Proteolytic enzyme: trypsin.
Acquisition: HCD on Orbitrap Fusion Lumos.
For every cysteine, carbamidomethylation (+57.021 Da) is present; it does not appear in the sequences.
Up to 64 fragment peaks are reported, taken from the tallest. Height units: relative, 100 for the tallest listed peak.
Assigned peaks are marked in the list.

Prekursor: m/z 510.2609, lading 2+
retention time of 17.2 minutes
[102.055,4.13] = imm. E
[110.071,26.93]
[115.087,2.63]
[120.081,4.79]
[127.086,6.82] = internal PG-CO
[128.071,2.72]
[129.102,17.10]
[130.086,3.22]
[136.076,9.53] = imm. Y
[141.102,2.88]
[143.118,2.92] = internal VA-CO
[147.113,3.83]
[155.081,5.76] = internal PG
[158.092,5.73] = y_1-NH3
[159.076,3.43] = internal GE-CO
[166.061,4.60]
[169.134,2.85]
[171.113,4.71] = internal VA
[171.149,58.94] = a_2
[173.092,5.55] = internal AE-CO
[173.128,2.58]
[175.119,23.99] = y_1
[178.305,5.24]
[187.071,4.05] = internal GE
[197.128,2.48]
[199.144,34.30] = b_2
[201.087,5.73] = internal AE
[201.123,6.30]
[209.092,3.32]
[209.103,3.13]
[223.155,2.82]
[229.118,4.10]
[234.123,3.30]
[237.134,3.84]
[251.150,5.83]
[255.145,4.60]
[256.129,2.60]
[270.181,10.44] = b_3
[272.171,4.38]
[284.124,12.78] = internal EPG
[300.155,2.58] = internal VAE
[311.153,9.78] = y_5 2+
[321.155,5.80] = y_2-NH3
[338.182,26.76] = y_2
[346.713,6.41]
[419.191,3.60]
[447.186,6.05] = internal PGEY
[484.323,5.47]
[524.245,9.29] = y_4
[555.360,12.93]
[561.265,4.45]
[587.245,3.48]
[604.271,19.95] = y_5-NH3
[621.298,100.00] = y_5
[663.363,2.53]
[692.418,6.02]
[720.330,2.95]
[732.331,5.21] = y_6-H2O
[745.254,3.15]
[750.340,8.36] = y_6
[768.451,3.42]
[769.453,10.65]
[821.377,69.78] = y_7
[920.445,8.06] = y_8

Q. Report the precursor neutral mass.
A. 1018.507 Da [(m/z − 1.00728) × 2].

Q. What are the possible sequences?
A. VVAEPGEYR, probability 0.99

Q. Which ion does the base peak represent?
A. m/z: 621.298 | Ion: y_5 | Description: the last 5 residues (PGEYR), charge 1+

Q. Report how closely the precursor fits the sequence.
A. The theoretical value, m/z 510.2615, yields a relative error of -1.1 ppm.

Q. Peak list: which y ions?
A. y1, y2, y4, y5, y6, y7 and y8.

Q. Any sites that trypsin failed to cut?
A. None were missed.